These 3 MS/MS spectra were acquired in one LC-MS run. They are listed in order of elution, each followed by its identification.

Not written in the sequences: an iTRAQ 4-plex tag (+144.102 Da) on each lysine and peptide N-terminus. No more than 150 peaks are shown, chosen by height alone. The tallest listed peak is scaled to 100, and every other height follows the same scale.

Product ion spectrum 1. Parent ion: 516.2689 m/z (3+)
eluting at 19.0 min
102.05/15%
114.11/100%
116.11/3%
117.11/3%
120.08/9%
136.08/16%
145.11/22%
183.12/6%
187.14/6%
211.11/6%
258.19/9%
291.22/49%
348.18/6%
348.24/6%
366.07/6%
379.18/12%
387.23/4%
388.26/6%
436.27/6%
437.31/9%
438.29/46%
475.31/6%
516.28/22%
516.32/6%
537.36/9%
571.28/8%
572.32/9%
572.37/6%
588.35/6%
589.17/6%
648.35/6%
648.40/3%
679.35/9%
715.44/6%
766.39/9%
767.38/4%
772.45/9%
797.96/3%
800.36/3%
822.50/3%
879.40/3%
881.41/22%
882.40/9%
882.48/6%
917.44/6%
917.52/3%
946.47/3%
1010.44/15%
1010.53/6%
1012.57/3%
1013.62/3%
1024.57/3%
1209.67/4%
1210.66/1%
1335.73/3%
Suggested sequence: IEEYSDEVFK
Estimated confidence: 0.99
Other candidates: none
Fragment ions: 114.11 [reporter ion] | 291.22 [y_1] | 438.29 [y_2] | 516.28 [precursor+++] | 145.11 [intact tag] | 881.41 [b_6] | 136.08 [immonium Y] | 1010.44 [b_7] | 766.39 [b_5] | 120.08 [immonium F] | 258.19 [b_1] | 537.36 [y_3] | 679.35 [b_4] | 767.38 [b_5 M+1] | 387.23 [b_2] | 648.40 [y_4-H2O] | 116.11 [reporter ion] | 117.11 [reporter ion]

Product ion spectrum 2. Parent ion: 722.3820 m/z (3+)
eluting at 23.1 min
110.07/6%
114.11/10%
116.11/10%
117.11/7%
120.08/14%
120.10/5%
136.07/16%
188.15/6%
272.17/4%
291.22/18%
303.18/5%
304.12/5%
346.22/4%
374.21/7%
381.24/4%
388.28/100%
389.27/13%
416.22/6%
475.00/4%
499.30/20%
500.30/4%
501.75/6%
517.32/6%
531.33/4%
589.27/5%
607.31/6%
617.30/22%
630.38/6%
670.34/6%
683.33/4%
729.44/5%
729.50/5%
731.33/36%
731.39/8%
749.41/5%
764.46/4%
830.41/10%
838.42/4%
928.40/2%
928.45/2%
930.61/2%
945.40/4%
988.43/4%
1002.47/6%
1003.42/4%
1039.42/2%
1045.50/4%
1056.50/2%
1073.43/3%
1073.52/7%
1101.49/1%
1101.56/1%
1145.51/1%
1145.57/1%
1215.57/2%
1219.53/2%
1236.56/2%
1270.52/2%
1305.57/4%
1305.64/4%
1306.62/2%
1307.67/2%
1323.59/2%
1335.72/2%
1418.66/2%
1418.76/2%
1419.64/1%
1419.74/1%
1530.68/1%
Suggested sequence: ASAENNVDGAYSLVLEPK
Estimated confidence: 0.99
Other candidates: none
Fragment ions: 388.28 [y_2] | 731.33 [b_6] | 617.30 [b_5] | 499.30 [y_3-H2O] | 291.22 [y_1] | 136.07 [immonium Y] | 114.11 [reporter ion] | 116.11 [reporter ion] | 830.41 [b_7] | 117.11 [reporter ion] | 374.21 [b_3] | 1073.52 [b_10] | 1002.47 [b_9] | 188.15 [a_1] | 517.32 [y_3] | 630.38 [y_4] | 303.18 [b_2] | 729.44 [y_5] | 500.30 [y_3-H2O M+1] | 346.22 [a_3] | 945.40 [b_8] | 1045.50 [a_10] | 1305.57 [b_12-H2O] | 928.40 [b_8-NH3] | 1056.50 [b_10-NH3] | 1219.53 [b_11-NH3] | 1236.56 [b_11] | 1323.59 [b_12] | 1335.72 [y_11] | 1418.66 [b_13-H2O] | 1419.64 [b_13-NH3]

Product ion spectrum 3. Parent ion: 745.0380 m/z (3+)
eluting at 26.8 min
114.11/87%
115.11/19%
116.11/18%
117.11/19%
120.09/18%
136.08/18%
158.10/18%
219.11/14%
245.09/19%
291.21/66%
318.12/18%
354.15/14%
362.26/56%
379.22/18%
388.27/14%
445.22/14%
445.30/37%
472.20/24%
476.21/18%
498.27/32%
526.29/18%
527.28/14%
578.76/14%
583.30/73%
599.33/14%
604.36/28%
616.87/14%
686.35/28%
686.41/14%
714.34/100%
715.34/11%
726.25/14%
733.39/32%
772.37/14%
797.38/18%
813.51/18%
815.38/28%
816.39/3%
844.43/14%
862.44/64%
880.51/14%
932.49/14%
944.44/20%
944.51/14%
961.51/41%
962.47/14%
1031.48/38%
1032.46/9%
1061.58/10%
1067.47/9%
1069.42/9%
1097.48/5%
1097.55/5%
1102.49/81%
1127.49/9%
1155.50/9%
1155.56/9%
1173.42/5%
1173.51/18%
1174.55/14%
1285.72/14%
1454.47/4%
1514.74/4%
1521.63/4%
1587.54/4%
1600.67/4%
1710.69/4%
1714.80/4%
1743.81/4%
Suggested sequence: SFFGMTTDAAVVEENQAK
Estimated confidence: 0.99
Other candidates: none
Fragment ions: 714.34 [b_5] | 114.11 [reporter ion] | 1102.49 [b_9] | 583.30 [b_4] | 291.21 [y_1] | 862.44 [y_6] | 362.26 [y_2] | 961.51 [y_7] | 1031.48 [b_8] | 733.39 [y_5] | 498.27 [a_3] | 815.38 [b_6] | 604.36 [y_4] | 686.35 [a_5] | 472.20 [internal VEEN] | 117.11 [reporter ion] | 115.11 [reporter ion] | 318.12 [internal TTD] | 379.22 [b_2] | 526.29 [b_3] | 797.38 [b_6-H2O] | 1173.51 [b_10] | 116.11 [reporter ion] | 944.51 [y_7-NH3] | 844.43 [y_6-H2O] | 715.34 [b_5 M+1] | 1155.50 [b_10-H2O] | 1032.46 [b_8 M+1] | 1743.81 [b_15] | 816.39 [b_6 M+1]

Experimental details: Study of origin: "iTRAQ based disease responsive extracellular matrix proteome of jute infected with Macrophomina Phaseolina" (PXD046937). Species sampled: Corchorus olitorius. ECM proteins extracted with CaCl2 buffer from seedlings, acetone washed, trypsin digested, iTRAQ 4-plex labelled, pooled, SCX fractionated into 8 fractions, nanoLC-MS/MS on TripleTOF 6600 in IDA mode. The sample: run type: fraction series; material: seedling extracellular matrix; extract: CaCl2-extracted cell wall proteins; itraq mix: uninfected control (114), Macrophomina phaseolina infected 24 h (115), 48 h (116), 96 h (117); fraction: SCX fraction 7. Enzyme: trypsin. MS used: TripleTOF 6600.